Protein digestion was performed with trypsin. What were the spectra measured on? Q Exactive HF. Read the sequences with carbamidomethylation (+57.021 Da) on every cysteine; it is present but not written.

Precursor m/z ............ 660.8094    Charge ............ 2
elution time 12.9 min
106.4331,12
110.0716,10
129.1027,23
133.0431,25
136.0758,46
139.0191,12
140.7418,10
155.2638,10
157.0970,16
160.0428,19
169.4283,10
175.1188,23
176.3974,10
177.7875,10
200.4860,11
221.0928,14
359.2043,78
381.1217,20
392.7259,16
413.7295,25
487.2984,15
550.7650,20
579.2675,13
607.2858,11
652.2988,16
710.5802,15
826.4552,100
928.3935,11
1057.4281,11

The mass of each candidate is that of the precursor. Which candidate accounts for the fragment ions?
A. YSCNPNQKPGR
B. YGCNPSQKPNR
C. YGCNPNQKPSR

C
b and y ions with a match: 2 for A, 7 for B and 9 for C.

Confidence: 0.99
Assignments:
  175.12 y1
  359.20 y3
  487.30 y4
  826.46 y7
  413.73 y7++
  550.77 y9++
  579.27 y10++
  221.09 b2
  381.12 b3
  652.30 precursor-NH3++
  133.04 C(cam) immonium
  136.08 Y immonium